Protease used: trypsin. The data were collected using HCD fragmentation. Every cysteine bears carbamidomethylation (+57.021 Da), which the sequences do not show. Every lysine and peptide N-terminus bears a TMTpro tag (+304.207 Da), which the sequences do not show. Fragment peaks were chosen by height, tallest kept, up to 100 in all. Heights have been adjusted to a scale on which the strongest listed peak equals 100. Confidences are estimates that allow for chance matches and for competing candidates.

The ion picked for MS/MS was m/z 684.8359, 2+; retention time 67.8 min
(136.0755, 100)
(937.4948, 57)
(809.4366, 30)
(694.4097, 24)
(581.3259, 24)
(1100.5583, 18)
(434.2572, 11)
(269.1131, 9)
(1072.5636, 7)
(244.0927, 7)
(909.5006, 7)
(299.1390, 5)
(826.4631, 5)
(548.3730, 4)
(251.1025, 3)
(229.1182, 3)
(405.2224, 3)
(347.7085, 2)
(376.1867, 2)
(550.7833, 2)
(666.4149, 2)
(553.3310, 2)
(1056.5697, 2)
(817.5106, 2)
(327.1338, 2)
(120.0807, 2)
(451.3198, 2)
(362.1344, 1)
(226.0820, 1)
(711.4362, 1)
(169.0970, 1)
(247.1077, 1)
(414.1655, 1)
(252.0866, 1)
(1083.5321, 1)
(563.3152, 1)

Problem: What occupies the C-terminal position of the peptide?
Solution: S = serine.

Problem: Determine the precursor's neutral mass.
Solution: Evaluating 2 × (m/z − 1.00728) gives 1367.657 Da.

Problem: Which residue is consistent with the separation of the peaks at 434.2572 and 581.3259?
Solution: Gap: 147.0687 | Match: phenylalanine (F) | Residue mass: 147.0684

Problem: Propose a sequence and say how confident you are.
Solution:
- EFLDQYYS, 99%

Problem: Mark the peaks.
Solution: y2 (269.1131), b1 (434.2572), b2 (581.3259), b3 (694.4097), b4 (809.4366), b5 (937.4948), b6 (1100.5583), y2-H2O (251.1025), y3-H2O (414.1655), b2-H2O (563.3152), b6-NH3 (1083.5321), a2 (553.3310), a3 (666.4149), a5 (909.5006), a6 (1072.5636), LD internal (229.1182), DQ internal (244.0927), YY-CO internal (299.1390), YY internal (327.1338), FLD internal (376.1867), immonium F (120.0807), immonium Y (136.0755)

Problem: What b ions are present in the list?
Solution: b1, b2, b3, b4, b5 and b6.

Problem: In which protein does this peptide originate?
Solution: Nitric oxide synthase 1 (Nos1, Q9Z0J4), residues 360 to 367; the same sequence is also encoded elsewhere (other genes: 1).

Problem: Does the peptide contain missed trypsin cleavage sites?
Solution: No missed cleavages.